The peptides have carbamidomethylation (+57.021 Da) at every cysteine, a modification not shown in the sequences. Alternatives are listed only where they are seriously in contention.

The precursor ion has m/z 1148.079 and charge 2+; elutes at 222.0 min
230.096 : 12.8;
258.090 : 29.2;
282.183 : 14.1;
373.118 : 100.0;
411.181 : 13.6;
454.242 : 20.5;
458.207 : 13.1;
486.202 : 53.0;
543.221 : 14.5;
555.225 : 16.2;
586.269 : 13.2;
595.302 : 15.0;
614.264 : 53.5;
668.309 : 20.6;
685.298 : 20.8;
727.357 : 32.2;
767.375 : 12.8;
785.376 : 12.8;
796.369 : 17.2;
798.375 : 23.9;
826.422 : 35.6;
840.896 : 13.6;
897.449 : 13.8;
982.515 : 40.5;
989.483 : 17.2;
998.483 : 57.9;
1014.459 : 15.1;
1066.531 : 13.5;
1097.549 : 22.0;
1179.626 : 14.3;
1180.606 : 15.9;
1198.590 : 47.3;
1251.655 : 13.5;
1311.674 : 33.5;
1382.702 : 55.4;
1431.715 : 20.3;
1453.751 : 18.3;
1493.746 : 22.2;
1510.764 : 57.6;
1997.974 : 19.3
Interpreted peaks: 454.242 y4, 614.264 y5 +C, 727.357 y6 +L, 826.422 y7 +V, 982.515 y9 +GV, 1311.674 y12 +LTD, 1382.702 y13 +A, 1453.751 y14 +A, 1510.764 y15 +G, 998.483 y19 2+, 785.376 b7, 1097.549 b11, 1198.590 b12 +T, 1493.746 y15-NH3, 989.483 y19-H2O 2+, 282.183 b3-H2O, 767.375 b7-H2O, 1180.606 b12-H2O, 230.096 int(PC-CO), 258.090 int(PC), 373.118 int(PCD), 411.181 int(LCH), 458.207 int(SLPC), 486.202 int(LPCD), 543.221 int(PCDLG)
Putative peptide: VSLPCDLGAALTDGVVLCHLAN
Reliability: 0.99
Next best: none found
Elemental formula: C98H163N27O32S2
Intensity explained: 76%
Protein match: DISP complex protein LRCH3 (LRCH3, Q96II8)
Location: 672-693
Measured neutral mass: 2294.143 Da

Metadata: The sample was obtained from Homo sapiens. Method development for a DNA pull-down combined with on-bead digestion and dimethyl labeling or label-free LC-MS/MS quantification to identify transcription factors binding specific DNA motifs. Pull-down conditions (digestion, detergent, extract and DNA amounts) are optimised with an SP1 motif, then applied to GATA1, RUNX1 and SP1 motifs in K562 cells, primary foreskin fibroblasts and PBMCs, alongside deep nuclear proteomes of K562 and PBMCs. Experimental condition: material: peripheral blood mononuclear cell nuclear extract; treatment: none (nuclear proteome); extract: nuclear extract, FASP digest; method: label-free, SAX fractionation; fraction: SAX pH 3. Spectra were acquired by HCD fragmentation.